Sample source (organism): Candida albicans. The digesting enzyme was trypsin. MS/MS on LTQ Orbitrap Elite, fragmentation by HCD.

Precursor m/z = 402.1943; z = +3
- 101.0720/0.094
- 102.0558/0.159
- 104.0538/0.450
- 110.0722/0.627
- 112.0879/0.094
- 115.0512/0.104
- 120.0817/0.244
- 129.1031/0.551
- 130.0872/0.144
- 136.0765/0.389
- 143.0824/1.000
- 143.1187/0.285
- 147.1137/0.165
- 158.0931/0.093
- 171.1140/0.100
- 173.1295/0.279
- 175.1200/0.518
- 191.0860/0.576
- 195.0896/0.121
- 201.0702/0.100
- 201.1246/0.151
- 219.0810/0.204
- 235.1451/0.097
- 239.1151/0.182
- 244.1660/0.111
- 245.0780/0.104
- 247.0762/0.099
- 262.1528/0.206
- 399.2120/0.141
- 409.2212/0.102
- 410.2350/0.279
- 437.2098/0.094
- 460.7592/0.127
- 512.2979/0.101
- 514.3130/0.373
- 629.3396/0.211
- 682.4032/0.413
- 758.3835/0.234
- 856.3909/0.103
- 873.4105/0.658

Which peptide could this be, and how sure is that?
LSMDEDNRPK - 99%

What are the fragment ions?
- y1, 147.11
- y2, 244.17
- y4, 514.31
- y5, 629.34
- y6, 758.38
- y7, 873.41
- y7++, 437.21
- b2, 201.12
- y1-H2O, 129.10
- y1-NH3, 130.09
- y7-NH3, 856.39
- a2, 173.13
- Imm-E, 102.06
- Imm-M, 104.05
- Imm-R-NH3, 112.09

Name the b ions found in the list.
b2.

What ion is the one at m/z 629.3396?
The m/z 629.3396 peak is y5, meaning the last 5 residues (DNRPK), charge 1+.

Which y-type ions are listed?
y1, y2, y4, y5, y6 and y7.